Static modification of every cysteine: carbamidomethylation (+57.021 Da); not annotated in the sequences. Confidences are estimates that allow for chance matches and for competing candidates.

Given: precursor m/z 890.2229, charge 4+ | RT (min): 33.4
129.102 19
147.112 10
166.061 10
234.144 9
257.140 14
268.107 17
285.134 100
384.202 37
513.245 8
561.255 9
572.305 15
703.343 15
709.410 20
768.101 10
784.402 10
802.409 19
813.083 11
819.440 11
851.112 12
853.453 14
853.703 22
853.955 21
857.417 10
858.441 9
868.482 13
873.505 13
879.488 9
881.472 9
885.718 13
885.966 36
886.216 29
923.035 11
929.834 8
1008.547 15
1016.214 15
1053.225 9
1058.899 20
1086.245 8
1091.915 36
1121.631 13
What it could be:
- FHVEEEGKGKDASGNKVKAEPAKIEAFRASLSK - 0.90
Monoisotopic mass: 3556.8638 Da; Precursor error: -0.4 ppm; Matched intensity: 71%; Cleavages seen: 12 of 32; Protein match: Phosphoglycerate kinase 1 (PGK1, P00558); Position in protein: 124-156; Protein's organism: Homo sapiens
What each peak is: 147.112: y1, 234.144: y2, 1008.547: y9, 1121.631: y10, 709.410: y13^2, 873.505: y16^2, 923.035: y17^2, 768.101: y22^3, 1058.899: y30^3, 1091.915: y31^3, 853.453: y32^4, 285.134: b2, 384.202: b3, 513.245: b4, 857.417: b16^2, 813.083: b23^3, 129.102: y1-18, 257.140: a2, 885.718: parent-18^4, 885.966: parent-17^4, 853.703: y32^4 13C, 853.955: y32^4 13C2, 886.216: parent-17^4 13C

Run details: The sample derives from Homo sapiens. Recorded for this sample: material: cell lysate; method: SILAC, Q Exactive; silac pair: MCF-10A vs MCF-7. Digestion enzyme: trypsin. The fragments were produced by HCD.